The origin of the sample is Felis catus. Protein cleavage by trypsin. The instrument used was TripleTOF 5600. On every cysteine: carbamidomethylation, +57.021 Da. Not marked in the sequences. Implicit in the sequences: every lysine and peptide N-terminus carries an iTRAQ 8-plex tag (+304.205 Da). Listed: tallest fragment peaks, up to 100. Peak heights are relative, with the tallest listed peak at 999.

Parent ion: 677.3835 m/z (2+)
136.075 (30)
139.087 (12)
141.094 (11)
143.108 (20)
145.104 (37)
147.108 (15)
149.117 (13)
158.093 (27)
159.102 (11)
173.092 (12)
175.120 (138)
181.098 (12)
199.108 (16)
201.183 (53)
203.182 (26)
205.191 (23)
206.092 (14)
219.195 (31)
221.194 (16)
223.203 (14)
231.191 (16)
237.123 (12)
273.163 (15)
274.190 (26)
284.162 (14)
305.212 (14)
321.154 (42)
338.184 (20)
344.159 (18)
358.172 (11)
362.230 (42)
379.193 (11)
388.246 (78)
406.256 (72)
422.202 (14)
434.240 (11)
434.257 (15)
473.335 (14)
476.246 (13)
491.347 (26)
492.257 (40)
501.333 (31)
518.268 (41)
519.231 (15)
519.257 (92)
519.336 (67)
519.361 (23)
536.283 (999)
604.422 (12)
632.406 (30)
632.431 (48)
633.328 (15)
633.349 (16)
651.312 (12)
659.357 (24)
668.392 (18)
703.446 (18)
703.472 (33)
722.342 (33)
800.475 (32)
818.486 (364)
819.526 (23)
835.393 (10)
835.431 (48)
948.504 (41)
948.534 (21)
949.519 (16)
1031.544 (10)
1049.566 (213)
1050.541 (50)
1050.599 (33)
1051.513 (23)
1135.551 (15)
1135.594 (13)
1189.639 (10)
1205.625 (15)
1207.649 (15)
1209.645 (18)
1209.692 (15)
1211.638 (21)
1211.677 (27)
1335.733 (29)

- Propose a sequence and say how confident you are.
  TLLADPTYR
Match confidence: 99%

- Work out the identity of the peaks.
  136.075 = imm Y | 158.093 = y1-NH3 | 175.120 = y1 | 181.098 = int PT-H2O | 199.108 = int PT | 305.212 = intact tag | 321.154 = y2-NH3 | 338.184 = y2 | 406.256 = b1 | 422.202 = y3-NH3 | 491.347 = a2 | 501.333 = b2-H2O | 518.268 = y4-H2O | 519.257 = y4-NH3 | 519.336 = b2 | 536.283 = y4 | 604.422 = a3 | 632.431 = b3 | 651.312 = y5 | 668.392 = p-H2O++ | 703.472 = b4 | 722.342 = y6 | 800.475 = b5-H2O | 818.486 = b5 | 835.431 = y7 | 948.504 = y8